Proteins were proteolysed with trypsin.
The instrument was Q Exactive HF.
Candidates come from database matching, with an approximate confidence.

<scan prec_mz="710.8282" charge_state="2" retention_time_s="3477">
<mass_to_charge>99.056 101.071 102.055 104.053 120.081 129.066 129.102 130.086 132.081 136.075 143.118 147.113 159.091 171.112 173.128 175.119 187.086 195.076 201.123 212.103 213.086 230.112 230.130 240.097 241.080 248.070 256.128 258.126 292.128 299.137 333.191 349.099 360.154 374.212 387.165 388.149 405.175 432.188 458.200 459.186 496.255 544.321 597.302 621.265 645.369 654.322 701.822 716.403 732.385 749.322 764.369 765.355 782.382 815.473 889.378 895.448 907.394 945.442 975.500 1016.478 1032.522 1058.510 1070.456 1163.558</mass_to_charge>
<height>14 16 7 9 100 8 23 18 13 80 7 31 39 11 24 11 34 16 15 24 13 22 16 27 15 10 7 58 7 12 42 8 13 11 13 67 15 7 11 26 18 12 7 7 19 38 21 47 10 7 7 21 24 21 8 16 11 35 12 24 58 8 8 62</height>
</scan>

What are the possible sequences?
QEFAYQGTYWK
Certainty: very strong, 99%

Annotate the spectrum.
a1 101.071 | imm E 102.055 | imm F 120.081 | y1-18 129.102 | y1-17 130.086 | imm Y 136.075 | y1 147.113 | imm W 159.091 | a2 230.112 | b2-18 240.097 | b2-17 241.080 | int(YQ) 292.128 | y2 333.191 | b3-18 387.165 | b3-17 388.149 | b3 405.175 | b4-18 458.200 | b4-17 459.186 | y3 496.255 | y4 597.302 | b5-18 621.265 | y5 654.322 | precursor-18^2+ 701.822 | b6-18 749.322 | y6-18 764.369 | y6-17 765.355 | y6 782.382 | b8-18 907.394 | y7 945.442 | y8 1016.478 | b9-18 1070.456 | y9 1163.558

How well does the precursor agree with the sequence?
The error is -2.9 ppm, given a calculated m/z of 710.8302.

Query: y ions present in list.
y1, y2, y3, y4, y5, y6, y7, y8 and y9.

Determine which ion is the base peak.
m/z 120.081: imm F, the immonium ion of phenylalanine.